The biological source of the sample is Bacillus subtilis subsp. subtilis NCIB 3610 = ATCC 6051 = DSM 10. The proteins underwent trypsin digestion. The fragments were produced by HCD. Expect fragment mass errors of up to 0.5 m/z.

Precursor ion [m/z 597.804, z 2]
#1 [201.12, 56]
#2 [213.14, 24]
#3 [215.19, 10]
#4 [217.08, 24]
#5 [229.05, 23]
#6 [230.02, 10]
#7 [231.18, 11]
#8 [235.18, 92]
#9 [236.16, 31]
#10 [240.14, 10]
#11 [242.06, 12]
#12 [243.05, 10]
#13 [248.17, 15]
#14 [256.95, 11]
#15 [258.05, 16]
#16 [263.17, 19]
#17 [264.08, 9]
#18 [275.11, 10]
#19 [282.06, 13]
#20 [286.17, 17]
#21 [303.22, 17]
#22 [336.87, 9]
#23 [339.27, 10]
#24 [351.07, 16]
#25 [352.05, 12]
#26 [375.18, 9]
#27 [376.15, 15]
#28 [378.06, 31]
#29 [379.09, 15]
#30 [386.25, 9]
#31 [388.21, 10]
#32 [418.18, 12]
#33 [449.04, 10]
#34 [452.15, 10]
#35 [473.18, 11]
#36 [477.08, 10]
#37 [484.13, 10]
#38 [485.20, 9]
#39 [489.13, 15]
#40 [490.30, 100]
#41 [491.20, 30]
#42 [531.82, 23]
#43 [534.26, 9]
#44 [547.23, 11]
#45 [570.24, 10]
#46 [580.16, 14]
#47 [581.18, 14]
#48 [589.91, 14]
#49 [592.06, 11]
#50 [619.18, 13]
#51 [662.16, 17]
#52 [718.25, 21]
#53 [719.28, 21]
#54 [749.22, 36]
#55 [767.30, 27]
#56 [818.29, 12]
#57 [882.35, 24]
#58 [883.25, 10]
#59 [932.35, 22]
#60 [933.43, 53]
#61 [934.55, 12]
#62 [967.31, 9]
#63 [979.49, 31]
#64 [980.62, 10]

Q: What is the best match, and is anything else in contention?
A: {"YVDVVENQTK": "very strong"}

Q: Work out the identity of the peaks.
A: y2 at 248.17, y3 at 376.15, y4 at 490.30, y5 at 619.18, y6 at 718.25, y8 at 932.35, b2 at 263.17, b3 at 378.06, b4 at 477.08, y4-17 at 473.18, a2 at 235.18, y4 isotope at 491.20

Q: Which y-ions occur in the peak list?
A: y2, y3, y4, y5, y6 and y8.